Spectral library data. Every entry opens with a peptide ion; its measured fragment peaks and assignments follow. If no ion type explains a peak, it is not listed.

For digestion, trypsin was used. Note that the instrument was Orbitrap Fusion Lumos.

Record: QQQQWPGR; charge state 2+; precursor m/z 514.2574
101.071 10 a1
159.091 6 imm(W)
175.119 15 y1
232.141 9 y2
239.113 18 b2-H2O
240.097 29 b2-NH3
257.124 18 b2
312.165 12 y3-NH3
329.192 100 y3
367.172 4 b3-H2O
368.155 27 b3-NH3
385.181 10 b3
495.229 8 b4-H2O
496.215 11 b4-NH3
498.244 3 y4-NH3
626.301 8 y5-NH3
643.329 29 y5
681.307 3 b5-H2O
682.293 6 b5-NH3
754.367 13 y6-NH3
771.387 48 y6
882.420 3 y7-NH3
899.452 4 y7
Certainty: high, 99%

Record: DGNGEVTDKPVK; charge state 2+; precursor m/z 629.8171
129.102 36 y1-H2O
130.086 16 y1-NH3
145.061 12 a2
147.113 39 y1
169.133 8 PV-CO internal
172.071 17 GN internal
173.056 23 b2
187.071 8 GE internal
197.128 10 PV internal
244.128 12 DK internal
246.180 10 y2
269.087 10 b3-H2O
287.098 14 b3
301.113 8 NGE internal
325.223 10 y3-H2O
343.233 85 y3
344.119 24 b4
345.176 10 TDK internal
455.151 8 b5-H2O
456.136 38 b5-NH3
471.328 60 y4
473.165 11 b5
586.354 21 y5
687.402 100 y6
786.470 100 y7
915.512 24 y8
972.535 72 y9
1069.553 8 y10-NH3
1086.581 9 y10
1126.570 8 y11-NH3
1143.604 16 y11
Certainty: high, 99%

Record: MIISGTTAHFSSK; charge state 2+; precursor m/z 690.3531
104.053 6 imm(M)
147.113 2 y1
173.130 3 IS-CO internal
201.123 5 IS internal
217.136 100 a2
234.145 3 y2
245.131 48 b2
285.134 3 HF internal
321.176 5 y3
358.215 4 b3
468.241 12 y4
587.292 3 y5-H2O
605.303 18 y5
676.341 9 y6
777.388 10 y7
878.435 7 y8
917.448 4 y9-H2O
935.456 27 y9
1004.477 15 y10-H2O
1022.487 83 y10
1117.560 11 y11-H2O
1135.571 54 y11
1248.660 4 y12
Certainty: high, 99%